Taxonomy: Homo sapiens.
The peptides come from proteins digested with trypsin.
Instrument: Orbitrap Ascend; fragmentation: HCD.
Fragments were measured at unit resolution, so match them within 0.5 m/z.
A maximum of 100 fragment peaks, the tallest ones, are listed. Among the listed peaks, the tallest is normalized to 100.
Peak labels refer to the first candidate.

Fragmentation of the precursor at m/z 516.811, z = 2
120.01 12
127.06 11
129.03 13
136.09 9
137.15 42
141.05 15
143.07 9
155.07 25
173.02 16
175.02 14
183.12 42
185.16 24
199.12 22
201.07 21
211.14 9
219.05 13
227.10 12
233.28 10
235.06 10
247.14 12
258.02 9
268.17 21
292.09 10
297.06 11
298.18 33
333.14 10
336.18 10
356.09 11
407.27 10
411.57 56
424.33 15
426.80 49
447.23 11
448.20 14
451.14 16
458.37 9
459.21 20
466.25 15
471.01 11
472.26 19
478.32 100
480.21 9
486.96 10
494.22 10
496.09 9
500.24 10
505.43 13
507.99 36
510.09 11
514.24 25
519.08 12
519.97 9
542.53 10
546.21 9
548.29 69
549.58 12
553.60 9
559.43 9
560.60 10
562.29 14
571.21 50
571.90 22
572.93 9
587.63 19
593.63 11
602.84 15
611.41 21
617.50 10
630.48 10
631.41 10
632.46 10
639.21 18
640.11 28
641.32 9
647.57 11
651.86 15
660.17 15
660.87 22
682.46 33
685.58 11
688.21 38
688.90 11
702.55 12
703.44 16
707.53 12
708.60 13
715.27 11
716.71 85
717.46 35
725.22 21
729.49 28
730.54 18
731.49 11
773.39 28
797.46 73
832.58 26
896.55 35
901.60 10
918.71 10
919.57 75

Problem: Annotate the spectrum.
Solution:
| m/z | ion |
|---|---|
| 185.16 | y1 +R[Label:13C(6)15N(4)] |
| 298.18 | y2 +L |
| 611.41 | y5 +AEL |
| 682.46 | y6 +A |
| 797.46 | y7 +D |
| 896.55 | y8 +V |
| 507.99 | parent-H2O²⁺ |

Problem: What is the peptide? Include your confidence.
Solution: K[Label:13C(6)15N(2)]VDAAELLR[Label:13C(6)15N(4)]
Probability: 99%

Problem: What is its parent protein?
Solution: Nuclear pore complex protein Nup160 (NUP160, Q12769), residues 1331 to 1339.

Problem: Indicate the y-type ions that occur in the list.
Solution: y1, y2, y5, y6, y7 and y8.

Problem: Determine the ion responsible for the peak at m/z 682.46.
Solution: At m/z 682.46 the ion is y6, which denotes the last 6 residues (AAELLR), charge 1+.

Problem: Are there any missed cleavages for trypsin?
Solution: Zero.